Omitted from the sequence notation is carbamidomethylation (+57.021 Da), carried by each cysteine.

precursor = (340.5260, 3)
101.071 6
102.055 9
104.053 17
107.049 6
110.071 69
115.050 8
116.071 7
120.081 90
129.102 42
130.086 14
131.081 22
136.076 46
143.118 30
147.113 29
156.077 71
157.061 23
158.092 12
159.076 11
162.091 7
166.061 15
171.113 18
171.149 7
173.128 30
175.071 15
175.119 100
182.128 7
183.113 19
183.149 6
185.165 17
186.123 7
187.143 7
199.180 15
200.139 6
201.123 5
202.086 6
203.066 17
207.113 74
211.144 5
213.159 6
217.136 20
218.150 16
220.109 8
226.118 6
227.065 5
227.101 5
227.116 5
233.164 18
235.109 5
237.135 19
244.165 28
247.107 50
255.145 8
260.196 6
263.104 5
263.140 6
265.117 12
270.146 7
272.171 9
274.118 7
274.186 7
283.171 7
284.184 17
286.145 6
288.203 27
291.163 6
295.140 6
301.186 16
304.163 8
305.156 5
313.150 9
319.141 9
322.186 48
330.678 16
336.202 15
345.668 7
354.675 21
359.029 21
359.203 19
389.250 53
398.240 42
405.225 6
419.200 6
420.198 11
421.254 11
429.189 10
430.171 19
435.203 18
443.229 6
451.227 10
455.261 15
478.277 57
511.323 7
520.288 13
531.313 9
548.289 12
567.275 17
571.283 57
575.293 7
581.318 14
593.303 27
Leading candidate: IVVHPDSPR, high, 99%
Mods: none | Molecular formula: C45H74N14O13 | Error: +0.2 ppm | Bond coverage: 6 of 8 | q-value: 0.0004 | Neutral mass: 1018.556 Da | Residues whose order the peaks leave open: I1-V2, P5-D6
Peak labels:
| m/z | ion |
|---|---|
| 175.119 | y(1) |
| 110.071 | imm. H |
| 571.283 | y(5) |
| 354.675 | y(6)^2+ |
| 359.203 | y(3) |
| 185.165 | a(2) |
| 336.202 | internal VVH |
| 158.092 | y(1)-NH3 |
| 272.171 | y(2) |
| 255.145 | y(2)-NH3 |
| 345.668 | y(6)-H2O^2+ |
| 286.145 | y(5)^2+ |
| 213.159 | b(2) |

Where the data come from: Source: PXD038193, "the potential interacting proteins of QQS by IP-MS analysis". The sample originates from Arabidopsis thaliana. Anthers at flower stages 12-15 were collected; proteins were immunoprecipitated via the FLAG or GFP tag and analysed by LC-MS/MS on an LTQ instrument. Sample conditions: material: anthers; time: flower stage 12-15; genotype: wild type; extract: anti-FLAG immunoprecipitation. Proteins were subjected to digestion with trypsin. Instrument used: LTQ. Fragmentation used: HCD.